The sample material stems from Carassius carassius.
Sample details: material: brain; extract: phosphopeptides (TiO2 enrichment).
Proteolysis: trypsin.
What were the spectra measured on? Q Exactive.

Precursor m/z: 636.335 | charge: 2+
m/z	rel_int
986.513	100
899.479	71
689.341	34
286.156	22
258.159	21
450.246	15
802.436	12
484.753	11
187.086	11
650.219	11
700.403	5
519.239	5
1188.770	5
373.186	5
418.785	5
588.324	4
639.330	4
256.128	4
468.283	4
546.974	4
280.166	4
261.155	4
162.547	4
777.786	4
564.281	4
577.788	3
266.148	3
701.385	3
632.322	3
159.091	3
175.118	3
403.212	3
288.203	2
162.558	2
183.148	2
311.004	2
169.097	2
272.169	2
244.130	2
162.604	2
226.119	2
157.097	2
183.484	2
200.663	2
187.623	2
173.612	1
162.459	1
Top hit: VWSPIGLEENK
Reliability: secure, 99%
Formula: C58H90N14O18
Calculated mass: 1270.6558 Da
Matched intensity: 75%
Cleavages seen: 7 of 10
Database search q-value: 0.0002
Annotation: 261.155 y2, 519.239 y4, 632.322 y5, 689.341 y6, 802.436 y7, 899.479 y8, 450.246 y8(2+), 986.513 y9, 286.156 b2, 373.186 b3, 244.130 y2-NH3, 484.753 y9-H2O(2+), 577.788 y10-H2O(2+), 258.159 a2, 639.330 internal PIGLEE, 159.091 immonium W